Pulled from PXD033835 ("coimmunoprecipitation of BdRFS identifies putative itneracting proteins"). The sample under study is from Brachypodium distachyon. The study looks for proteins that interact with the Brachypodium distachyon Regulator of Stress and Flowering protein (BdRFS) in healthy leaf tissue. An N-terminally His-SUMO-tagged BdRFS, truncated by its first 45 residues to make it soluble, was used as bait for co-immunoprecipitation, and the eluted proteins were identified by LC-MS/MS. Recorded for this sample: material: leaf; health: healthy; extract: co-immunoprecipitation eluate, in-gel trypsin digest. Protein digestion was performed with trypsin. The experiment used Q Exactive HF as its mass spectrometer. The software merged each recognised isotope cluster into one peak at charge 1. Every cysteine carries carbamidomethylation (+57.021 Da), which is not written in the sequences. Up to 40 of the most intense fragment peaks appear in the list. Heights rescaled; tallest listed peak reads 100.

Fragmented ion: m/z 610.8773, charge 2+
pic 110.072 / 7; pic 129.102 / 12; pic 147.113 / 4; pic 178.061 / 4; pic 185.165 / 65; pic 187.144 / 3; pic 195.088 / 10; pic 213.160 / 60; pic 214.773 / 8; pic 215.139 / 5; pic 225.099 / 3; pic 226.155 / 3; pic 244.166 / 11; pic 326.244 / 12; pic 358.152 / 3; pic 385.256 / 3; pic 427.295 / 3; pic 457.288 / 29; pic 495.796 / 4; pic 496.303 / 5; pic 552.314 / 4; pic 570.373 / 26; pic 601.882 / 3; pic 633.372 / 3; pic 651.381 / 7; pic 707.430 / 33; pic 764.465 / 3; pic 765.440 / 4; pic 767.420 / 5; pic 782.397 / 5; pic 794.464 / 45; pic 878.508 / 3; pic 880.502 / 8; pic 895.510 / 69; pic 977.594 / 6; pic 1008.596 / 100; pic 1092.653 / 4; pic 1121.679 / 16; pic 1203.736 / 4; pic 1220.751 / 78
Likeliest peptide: VILTSHLGRPK
Probability correct: 99%
PTMs: none; Elemental formula: C55H97N17O14; Precursor error: -0.0 ppm; Backbone bonds with an ion: 9 of 10; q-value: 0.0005; Observed mass: 1219.740 Da; Residues whose order the peaks leave open: G8-R9
Peaks accounted for: imm. H 110.072; y1-H2O 129.102; y1 147.113; a2 185.165; internal LT-CO 187.144; b2 213.160; internal LT 215.139; internal SH 225.099; y2-H2O 226.155; y2 244.166; b3 326.244; b4 427.295; y4 457.288; y9-H2O++ 495.796; y5 570.373; b6-H2O 633.372; b6 651.381; y6 707.430; b7 764.465; y7 794.464; y8 895.510; b9 977.594; y9 1008.596; y10 1121.679; p 1220.751